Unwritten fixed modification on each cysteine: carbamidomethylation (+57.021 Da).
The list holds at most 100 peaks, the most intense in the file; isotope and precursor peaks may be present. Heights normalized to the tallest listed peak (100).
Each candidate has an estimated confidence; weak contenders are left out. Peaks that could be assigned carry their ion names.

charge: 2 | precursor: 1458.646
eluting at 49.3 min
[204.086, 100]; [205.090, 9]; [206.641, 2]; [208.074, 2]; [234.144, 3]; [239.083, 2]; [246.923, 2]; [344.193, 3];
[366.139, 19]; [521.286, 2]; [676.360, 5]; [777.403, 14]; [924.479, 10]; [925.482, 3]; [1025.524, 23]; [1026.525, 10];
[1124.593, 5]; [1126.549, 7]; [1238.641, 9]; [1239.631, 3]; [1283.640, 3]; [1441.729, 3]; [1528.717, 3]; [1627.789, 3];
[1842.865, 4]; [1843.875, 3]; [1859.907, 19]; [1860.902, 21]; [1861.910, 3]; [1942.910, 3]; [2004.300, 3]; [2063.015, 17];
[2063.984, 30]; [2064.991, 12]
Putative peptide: no peptide assigned
Neutral mass: 2915.277 Da

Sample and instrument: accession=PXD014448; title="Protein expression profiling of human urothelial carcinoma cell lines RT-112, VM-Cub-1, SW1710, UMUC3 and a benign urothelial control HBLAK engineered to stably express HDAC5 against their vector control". The biological material was derived from Homo sapiens. The sample: strain: HBLAK; material: cultured cells; genotype: empty vector control; health: benign urothelial; medium: CnT-Prime epithelial culture medium. Peptides were produced with trypsin as the protease. Acquisition details: instrument Q Exactive, fragmentation HCD.